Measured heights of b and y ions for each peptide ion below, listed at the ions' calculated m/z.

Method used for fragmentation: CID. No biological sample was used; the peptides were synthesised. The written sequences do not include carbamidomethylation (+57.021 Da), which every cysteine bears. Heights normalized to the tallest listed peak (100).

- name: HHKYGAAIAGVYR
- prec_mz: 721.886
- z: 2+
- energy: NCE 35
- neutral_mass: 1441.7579
mz  Rel. Int.  ion
275.125  43  b2
338.182  15  y2
403.220  4  b3
494.272  5  y4
565.309  8  y5
566.283  4  b4
584.827  12  y11^2+
623.305  3  b5
653.357  100  y12^2+
678.393  8  y6
694.342  8  b6
749.430  7  y7
765.379  2  b7
820.468  8  y8
877.489  29  y9
878.463  16  b8
949.500  3  b9
1040.552  69  y10
1105.590  2  b11
1168.647  95  y11
1268.653  2  b12
1305.706  2  y12
//

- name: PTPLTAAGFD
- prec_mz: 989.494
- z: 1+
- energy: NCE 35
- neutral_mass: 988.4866
mz  Rel. Int.  ion
409.172  7  y4
510.292  5  b5
581.257  18  y6
652.366  29  b7
694.341  1  y7
709.388  17  b8
791.393  100  y8
856.456  78  b9
892.441  5  y9
//

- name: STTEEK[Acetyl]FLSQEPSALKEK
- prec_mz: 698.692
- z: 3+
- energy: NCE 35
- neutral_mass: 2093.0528
mz  Rel. Int.  ion
386.732  6  y7^2+
404.250  1  y3
451.253  1  y8^2+
515.282  2  y9^2+
548.220  1  b5
558.798  7  y10^2+
615.340  6  y11^2+
661.809  2  b11^2+
675.404  4  y6
688.875  15  y12^2+
718.325  1  b6
772.456  8  y7
773.927  13  y13^2+
838.449  25  y14^2+
865.394  1  b7
901.499  2  y8
902.970  34  y15^2+
953.494  100  y16^2+
974.481  2  b17^2+
978.478  2  b8
1029.557  1  y9
1116.589  1  y10
//

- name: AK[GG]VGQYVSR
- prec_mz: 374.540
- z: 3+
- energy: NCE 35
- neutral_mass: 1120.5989
mz  Rel. Int.  ion
157.595  3  b2^2+
175.119  5  y1
181.113  10  y3^2+
235.640  5  b4^2+
262.151  100  y2
299.669  50  b5^2+
314.182  14  b2
326.674  5  y5^2+
355.185  21  y6^2+
361.219  91  y3
381.201  11  b6^2+
404.719  23  y7^2+
413.251  11  b3
430.735  33  b7^2+
470.272  6  b4
474.251  4  b8^2+
524.283  74  y4
525.788  3  y8^2+
598.331  33  b5
652.341  1  y5
761.394  13  b6
//

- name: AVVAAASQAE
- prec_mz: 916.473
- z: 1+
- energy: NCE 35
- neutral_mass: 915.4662
mz  Rel. Int.  ion
341.218  2  b4
412.255  6  b5
434.188  1  y4
483.293  27  b6
505.225  4  y5
570.325  15  b7
576.262  6  y6
647.299  9  y7
698.383  45  b8
746.368  4  y8
769.420  100  b9
//

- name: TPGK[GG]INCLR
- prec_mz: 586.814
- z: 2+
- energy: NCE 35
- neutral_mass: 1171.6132
mz  Rel. Int.  ion
175.119  3  y1
199.108  4  b2
256.129  2  b3
281.642  2  y4^2+
288.203  8  y2
443.216  1  b7^2+
448.234  14  y3
459.253  14  y6^2+
487.764  100  y7^2+
498.267  24  b4
499.758  6  b8^2+
536.290  99  y8^2+
562.277  53  y4
611.351  15  b5
675.361  82  y5
725.394  4  b6
885.425  3  b7
917.499  9  y6
974.520  20  y7
998.509  7  b8
//

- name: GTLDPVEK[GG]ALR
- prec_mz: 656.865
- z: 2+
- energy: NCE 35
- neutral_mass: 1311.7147
mz  Rel. Int.  ion
272.160  1  b3
288.203  5  y2
359.240  9  y3
387.187  17  b4
415.248  2  y6^2+
463.775  60  y7^2+
484.240  2  b5
521.288  33  y8^2+
577.830  23  y9^2+
583.309  8  b6
601.378  15  y4
628.354  3  y10^2+
712.351  7  b7
730.421  18  y5
829.489  7  y6
926.542  100  y7
954.489  6  b8
1025.526  4  b9
1041.569  19  y8
1138.610  7  b10
1154.653  2  y9
//